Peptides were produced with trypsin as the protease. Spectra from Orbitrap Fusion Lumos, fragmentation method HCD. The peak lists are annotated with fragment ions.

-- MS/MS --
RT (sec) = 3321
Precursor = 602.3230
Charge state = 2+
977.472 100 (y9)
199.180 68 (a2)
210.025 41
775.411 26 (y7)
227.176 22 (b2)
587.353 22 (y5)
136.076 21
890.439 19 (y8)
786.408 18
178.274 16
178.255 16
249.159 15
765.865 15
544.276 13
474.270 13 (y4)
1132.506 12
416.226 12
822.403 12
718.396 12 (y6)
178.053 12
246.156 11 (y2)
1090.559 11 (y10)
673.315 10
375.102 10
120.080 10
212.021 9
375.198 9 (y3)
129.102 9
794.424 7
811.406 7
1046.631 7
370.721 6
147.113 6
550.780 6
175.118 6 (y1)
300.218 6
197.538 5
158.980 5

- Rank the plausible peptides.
  LLSDGMLVEAR
Certainty: confident, 99%

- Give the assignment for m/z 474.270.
  m/z 474.270 is assigned as y4, that is, the last 4 residues (VEAR), charge 1+.